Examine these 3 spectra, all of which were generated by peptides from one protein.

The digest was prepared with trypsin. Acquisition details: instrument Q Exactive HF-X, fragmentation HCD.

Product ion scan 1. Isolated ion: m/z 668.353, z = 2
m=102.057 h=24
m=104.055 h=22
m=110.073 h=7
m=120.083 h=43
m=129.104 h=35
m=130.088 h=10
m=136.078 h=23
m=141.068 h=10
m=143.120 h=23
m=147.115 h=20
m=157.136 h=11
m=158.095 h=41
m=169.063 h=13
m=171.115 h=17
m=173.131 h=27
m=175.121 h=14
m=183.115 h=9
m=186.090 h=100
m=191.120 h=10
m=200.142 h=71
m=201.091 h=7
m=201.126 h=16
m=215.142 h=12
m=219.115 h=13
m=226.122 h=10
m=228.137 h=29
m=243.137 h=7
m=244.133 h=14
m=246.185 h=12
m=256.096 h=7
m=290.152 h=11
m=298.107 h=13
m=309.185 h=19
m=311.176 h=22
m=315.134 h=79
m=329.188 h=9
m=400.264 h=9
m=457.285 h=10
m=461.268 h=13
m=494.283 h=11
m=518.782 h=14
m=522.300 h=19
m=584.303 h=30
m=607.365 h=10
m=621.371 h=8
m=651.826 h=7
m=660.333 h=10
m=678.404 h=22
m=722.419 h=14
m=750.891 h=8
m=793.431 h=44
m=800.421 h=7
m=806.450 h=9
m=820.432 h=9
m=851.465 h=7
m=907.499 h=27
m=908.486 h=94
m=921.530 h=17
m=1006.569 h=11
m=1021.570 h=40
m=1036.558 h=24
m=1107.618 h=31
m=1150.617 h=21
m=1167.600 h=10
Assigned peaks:
- immonium E, 102.06
- immonium F, 120.08
- y1-H2O, 129.10
- y1-NH3, 130.09
- y1, 147.12
- a2, 158.10
- b2-NH3, 169.06
- b2, 186.09
- y2, 246.19
- b3-NH3, 298.11
- b3, 315.13
- y4, 522.30
- y5, 621.37
- y6, 722.42
- y7, 851.47
- y8, 908.49
- y9, 1021.57
- y10, 1150.62
Best hit: NAEIGETVFEVK
Reliability: very strong
Not ruled out: nothing close
Apparently also in the isolation window: NITVTTTFGPGVK, 2+, precursor 667.88. Ions: b2 228.14, b3 329.19, y4 400.26, y5 457.29, y8 806.45, y9 907.50, y10 1006.57, y11 1107.62

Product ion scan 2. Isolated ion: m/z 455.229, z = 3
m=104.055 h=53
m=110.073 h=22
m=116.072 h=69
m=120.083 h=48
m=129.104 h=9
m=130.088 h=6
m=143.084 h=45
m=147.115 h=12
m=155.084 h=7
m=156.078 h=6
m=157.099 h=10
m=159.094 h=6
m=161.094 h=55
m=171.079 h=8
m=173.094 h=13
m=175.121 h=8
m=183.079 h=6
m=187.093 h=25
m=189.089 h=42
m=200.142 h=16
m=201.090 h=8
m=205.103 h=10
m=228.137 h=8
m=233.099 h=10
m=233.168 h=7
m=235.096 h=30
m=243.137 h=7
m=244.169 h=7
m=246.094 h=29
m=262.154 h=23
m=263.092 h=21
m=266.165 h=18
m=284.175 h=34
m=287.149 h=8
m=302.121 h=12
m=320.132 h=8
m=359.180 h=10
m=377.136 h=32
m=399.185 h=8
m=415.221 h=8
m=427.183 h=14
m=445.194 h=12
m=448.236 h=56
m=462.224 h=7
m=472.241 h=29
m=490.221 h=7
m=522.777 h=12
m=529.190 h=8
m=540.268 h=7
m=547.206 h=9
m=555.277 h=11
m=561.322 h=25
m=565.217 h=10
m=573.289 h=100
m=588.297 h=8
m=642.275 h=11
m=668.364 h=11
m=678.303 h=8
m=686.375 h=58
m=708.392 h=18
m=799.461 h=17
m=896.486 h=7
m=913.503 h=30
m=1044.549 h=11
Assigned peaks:
- immonium M, 104.06
- immonium H, 110.07
- y1-H2O, 129.10
- y1-NH3, 130.09
- y1, 147.12
- a2, 161.09
- b2-H2O, 171.08
- b2, 189.09
- internal NI-CO, 200.14
- internal TM-CO, 205.10
- internal NI, 228.14
- internal TM, 233.10
- internal MM-CO, 235.10
- internal MN, 246.09
- internal MM, 263.09
- y2-H2O, 266.17
- y2, 284.18
- y5++, 287.15
- b3-H2O, 302.12
- b3, 320.13
- internal MNI, 359.18
- internal MMN, 377.14
- y3, 415.22
- internal TGMH, 427.18
- y4, 472.24
- internal MMNI, 490.22
- y9++, 522.78
- b5-H2O, 547.21
- y5-H2O, 555.28
- b5, 565.22
- y5, 573.29
- y10++, 588.30
- y6-H2O, 668.36
- b6, 678.30
- y6, 686.38
- y7, 799.46
- y8-NH3, 896.49
- y8, 913.50
- y9, 1044.55
Best hit: STMMNILTGMHK
Reliability: very strong
Not ruled out: nothing close

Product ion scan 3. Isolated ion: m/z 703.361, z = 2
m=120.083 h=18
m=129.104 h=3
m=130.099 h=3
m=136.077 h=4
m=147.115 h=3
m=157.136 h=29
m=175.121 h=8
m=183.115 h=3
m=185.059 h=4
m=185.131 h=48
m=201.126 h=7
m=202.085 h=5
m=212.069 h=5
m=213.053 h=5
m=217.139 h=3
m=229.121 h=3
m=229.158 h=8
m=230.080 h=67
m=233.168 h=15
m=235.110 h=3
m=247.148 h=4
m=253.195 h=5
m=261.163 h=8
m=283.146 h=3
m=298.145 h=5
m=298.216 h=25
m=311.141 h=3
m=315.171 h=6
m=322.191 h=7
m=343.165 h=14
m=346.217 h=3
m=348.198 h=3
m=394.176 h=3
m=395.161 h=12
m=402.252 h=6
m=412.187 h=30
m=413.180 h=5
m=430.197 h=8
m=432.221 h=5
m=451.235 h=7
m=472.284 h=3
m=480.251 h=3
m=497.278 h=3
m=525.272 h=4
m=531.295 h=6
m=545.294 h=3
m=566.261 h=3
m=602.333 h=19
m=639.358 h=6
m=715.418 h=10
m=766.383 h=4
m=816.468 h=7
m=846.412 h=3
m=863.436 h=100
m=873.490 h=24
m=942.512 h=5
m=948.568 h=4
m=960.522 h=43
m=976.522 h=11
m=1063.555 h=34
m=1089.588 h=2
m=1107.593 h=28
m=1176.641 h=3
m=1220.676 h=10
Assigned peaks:
- immonium F, 120.08
- y1, 175.12
- internal IS-H2O, 183.12
- internal IS, 201.13
- a2, 202.09
- b2-H2O, 212.07
- b2-NH3, 213.05
- internal ID, 229.12
- b2, 230.08
- a3, 315.17
- y2, 322.19
- b3, 343.17
- b4-H2O, 412.19
- b4, 430.20
- y7++, 432.22
- y3, 451.24
- y8-NH3++, 480.25
- b5-H2O, 525.27
- y4, 566.26
- y6, 766.38
- y7-NH3, 846.41
- y7, 863.44
- y8, 976.52
- y9, 1063.56
- y10, 1176.64
Best hit: DNISLPSIDEFR
Reliability: very strong
Not ruled out: nothing close
Apparently also in the isolation window: AILFSGTIAENLR, 2+, precursor 702.91. Ions: b2 185.13, b3 298.22, y3 402.25, y4 531.30, y5 602.33, y6 715.42, y7 816.47, y8 873.49, y9 960.52, y10 1107.59, y11 1220.68

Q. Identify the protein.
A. Sugar ABC transporter ATP-binding protein (RAK27_09705, A0AAW9JWE7, Carnobacterium maltaromaticum).

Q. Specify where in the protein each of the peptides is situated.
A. STMMNILTGMHK (42-53), NAEIGETVFEVK (248-259), DNISLPSIDEFR (348-359).

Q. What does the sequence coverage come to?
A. 36 of the 493 residues, or 7%.